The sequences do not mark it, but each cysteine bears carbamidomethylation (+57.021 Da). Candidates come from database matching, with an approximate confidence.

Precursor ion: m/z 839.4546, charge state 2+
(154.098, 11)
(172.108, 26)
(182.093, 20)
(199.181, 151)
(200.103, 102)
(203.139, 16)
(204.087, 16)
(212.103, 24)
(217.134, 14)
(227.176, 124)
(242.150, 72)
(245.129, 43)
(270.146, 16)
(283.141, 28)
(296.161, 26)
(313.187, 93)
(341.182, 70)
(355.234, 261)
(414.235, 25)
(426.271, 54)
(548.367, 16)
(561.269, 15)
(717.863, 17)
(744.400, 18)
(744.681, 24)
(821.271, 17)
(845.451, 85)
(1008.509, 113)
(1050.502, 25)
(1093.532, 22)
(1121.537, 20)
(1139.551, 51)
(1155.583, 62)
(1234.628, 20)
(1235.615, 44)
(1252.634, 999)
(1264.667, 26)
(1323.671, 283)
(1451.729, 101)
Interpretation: ILQAPFYTRSSPNAL
Match probability: 99%
PTMs: none
Formula: C77H120N20O22
Share of listed intensity explained: 88%
Bond coverage: 9 of 14
Protein: Endothelin-converting enzyme 1 (Ece1, Q4PZA2)
Order not shown by the fragments: R9-S11, P12-N13, A14-L15
Ion assignments: int QA-CO at 172.108, a2+ at 199.181, int QA at 200.103, y2+ at 203.139, int PN at 212.103, int PF-CO at 217.134, b2+ at 227.176, int LQ at 242.150, int PF at 245.129, int PNA at 283.141, int LQA at 313.187, b3+ at 355.234, y4+ at 414.235, b4+ at 426.271, y7+ at 744.400, y8+ at 845.451, y9+ at 1008.509, y10+ at 1155.583, y11-H2O+ at 1234.628, y11-NH3+ at 1235.615, y11+ at 1252.634, b11+ at 1264.667, y12+ at 1323.671, y13+ at 1451.729

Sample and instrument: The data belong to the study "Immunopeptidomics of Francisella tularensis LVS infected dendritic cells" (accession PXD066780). There was no protease digestion in this experiment. MS/MS acquired on Q Exactive.